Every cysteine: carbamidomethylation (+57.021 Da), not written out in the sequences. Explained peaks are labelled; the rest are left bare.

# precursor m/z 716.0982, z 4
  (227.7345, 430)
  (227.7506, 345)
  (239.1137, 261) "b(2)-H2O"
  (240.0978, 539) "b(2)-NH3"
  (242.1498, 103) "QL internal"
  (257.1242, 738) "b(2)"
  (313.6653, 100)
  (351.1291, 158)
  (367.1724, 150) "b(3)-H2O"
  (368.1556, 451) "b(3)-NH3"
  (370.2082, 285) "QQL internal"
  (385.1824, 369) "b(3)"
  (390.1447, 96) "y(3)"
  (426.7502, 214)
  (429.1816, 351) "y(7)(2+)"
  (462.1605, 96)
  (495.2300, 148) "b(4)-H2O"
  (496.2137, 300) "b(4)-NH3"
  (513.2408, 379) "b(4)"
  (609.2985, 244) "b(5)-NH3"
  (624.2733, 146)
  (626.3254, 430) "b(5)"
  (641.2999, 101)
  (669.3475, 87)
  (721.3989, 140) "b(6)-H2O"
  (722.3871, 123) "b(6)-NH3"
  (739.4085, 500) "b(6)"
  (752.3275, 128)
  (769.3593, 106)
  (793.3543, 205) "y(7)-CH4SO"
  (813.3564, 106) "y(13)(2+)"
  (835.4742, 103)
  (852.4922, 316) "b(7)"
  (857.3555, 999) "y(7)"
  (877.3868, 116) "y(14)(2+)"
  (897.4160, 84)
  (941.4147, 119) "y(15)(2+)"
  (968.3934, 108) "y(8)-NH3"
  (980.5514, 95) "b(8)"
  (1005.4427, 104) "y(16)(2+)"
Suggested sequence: QQQQLLIQQQQQQQQQPQQNHM(+15.99)S
Posterior probability: 99%
Other contenders: none
Chemical formula: C116H189N41O42S | Monoisotopic mass: 2860.3635 Da | Share of listed intensity explained: 79% | Backbone bonds with an ion: 11 of 22 | Order taken from the database: P17-N20, H21-S23

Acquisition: Digestion enzyme: trypsin. Fragmentation: HCD.